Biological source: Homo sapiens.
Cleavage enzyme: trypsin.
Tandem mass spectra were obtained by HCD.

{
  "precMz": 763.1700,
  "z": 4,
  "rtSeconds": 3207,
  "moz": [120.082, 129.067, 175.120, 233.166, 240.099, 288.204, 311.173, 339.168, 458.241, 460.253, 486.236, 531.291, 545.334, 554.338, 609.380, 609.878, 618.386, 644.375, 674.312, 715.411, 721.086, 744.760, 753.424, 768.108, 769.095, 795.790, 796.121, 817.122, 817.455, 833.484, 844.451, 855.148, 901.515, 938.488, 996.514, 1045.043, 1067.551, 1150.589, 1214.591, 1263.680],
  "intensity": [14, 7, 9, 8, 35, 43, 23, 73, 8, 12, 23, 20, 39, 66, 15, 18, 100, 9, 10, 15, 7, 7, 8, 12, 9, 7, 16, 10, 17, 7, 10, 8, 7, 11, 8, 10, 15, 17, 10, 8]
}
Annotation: 120.082 imm(F), 240.099 b2-H2O, 339.168 b3-H2O, 486.236 b4-H2O, 609.380 y11-H2O(2+), 609.878 y11-NH3(2+), 618.386 y11(2+), 768.108 y21(3+)
Ranking:
1) Q[Deamidated]QVFIMAATNRPDIIDPAILRPGRLDK [very low, 30%]
2) QQVFIMAATN[Deamidated]RPDIIDPAILRPGRLDK [very low, 10%]
3) QQVFIMAATNRPDIIDPAILRPGRLDK selected as M+1 [very low, 10%]
4) QQ[Deamidated]VFIMAATNRPDIIDPAILRPGRLDK [very low, 5%]
Measured neutral mass: 3048.651 Da